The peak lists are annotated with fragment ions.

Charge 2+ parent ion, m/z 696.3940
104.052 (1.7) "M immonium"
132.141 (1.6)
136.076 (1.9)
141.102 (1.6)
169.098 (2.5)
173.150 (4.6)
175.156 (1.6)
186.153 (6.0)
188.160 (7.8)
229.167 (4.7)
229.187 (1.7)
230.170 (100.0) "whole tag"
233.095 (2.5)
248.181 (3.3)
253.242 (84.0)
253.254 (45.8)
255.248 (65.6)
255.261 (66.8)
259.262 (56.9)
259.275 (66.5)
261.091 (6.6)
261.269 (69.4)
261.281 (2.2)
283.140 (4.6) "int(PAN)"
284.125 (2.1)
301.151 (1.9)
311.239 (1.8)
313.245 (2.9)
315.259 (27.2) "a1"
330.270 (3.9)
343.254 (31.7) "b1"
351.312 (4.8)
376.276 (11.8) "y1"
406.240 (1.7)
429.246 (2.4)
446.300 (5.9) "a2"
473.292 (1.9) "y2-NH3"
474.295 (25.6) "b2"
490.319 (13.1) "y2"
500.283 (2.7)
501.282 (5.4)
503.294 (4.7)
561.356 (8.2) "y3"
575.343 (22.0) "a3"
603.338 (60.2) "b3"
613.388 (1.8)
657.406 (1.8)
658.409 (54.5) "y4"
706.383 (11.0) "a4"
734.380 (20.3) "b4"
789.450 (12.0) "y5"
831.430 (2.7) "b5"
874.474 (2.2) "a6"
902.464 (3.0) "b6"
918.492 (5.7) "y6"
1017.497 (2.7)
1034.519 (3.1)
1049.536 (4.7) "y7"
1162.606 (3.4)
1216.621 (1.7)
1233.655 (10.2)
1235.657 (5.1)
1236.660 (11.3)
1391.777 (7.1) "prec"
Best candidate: (tmt)-LMEMPANK(tmt) - 0.99
Mods: a TMT 6/10/11-plex tag on the N-terminus and a TMT 6/10/11-plex tag on K8
Chemical formula: C55[13C]8H108N12[15N]2O16S2
Calculated mass: 1390.7718 Da
Matched intensity: 43%
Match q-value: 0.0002
Protein match: Cytosol aminopeptidase (MGAL_10B092340A, A0A8B6DRY9)
Protein positions: 225-232
Taxon: Mytilus galloprovincialis
Order not fixed by the main ion series: none

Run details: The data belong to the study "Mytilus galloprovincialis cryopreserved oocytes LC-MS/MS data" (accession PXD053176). The sample originates from Mytilus galloprovincialis. Recorded for this sample: material: oocytes; multiplexed conditions: seawater control, DMSO 1.5 M, ethylene glycol 1.5 M, each cryoprotectant with flash freezing or monitored slow freezing; fraction: 6. The peptides result from digestion with trypsin. What were the spectra measured on? LTQ Orbitrap Elite.